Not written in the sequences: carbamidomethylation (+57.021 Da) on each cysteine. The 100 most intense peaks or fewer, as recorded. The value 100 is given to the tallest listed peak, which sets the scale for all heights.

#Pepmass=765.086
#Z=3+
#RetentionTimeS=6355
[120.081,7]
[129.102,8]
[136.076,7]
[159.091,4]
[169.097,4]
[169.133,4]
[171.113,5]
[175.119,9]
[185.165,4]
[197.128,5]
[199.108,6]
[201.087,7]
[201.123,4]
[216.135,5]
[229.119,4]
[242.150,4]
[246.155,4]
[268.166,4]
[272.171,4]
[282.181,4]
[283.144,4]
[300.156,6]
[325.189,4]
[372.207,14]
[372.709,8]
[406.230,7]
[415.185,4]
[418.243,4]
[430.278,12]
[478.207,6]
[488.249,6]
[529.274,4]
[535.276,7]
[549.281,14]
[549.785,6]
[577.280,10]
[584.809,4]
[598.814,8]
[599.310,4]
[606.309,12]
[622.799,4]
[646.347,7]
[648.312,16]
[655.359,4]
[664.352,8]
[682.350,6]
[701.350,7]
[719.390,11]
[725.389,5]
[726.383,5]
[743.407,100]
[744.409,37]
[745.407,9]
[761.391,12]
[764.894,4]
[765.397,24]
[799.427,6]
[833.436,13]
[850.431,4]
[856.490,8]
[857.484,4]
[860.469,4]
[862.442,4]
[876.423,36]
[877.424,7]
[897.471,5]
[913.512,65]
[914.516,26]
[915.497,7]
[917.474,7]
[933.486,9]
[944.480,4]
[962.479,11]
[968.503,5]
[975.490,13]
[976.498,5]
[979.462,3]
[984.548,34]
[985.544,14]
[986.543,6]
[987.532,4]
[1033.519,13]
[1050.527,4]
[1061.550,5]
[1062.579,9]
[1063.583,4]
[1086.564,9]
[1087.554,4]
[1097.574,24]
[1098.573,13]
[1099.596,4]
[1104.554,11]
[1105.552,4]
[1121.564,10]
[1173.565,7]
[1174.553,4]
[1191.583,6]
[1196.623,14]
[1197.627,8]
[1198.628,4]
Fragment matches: 175.119 [y1], 430.278 [y4], 646.347 [y6], 743.407 [y7], 372.207 [y7^2], 856.490 [y8], 913.512 [y9], 984.548 [y10], 216.135 [b2], 701.350 [b7], 897.471 [b9], 968.503 [b10], 549.281 [b11^2], 1196.623 [b12], 598.814 [b12^2], 655.359 [b13^2], 719.390 [b15^2], 725.389 [y7-18], 726.383 [y7-17], 199.108 [b2-17], 169.097 [int(AP)], 169.133 [int(PV-28)], 171.113 [int(VA)], 197.128 [int(PV)], 201.087 [int(AE)], 201.123 [int(EV-28)], 229.119 [int(EV)], 242.150 [int(LAG)], 268.166 [int(PVA)], 300.156 [int(PTT)], 415.185 [int(PTTD)], 372.709 [y7^2+i], 549.785 [b11^2+i], 599.310 [b12^2+i], 744.409 [y7+i], 745.407 [y7+2i], 914.516 [y9+i], 985.544 [y10+i], 986.543 [y10+2i], 1197.627 [b12+i], 1198.628 [b12+2i]
Call: SKAPTTDPVAEVLAGLPTDAAIR [0.99]
PTMs: none
Calculated mass: 2292.2325 Da
Backbone bonds with an ion: 13 of 22
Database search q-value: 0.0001
Organism: Mycobacterium tuberculosis
Residues the ladder does not order: S1-K2, A3-D7, P8-V9, T18-D19, A20-I22

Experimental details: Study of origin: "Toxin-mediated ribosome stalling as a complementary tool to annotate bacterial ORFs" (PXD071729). Species: Mycobacterium tuberculosis H37Rv. The digest was prepared with trypsin. MS instrument: Orbitrap Eclipse.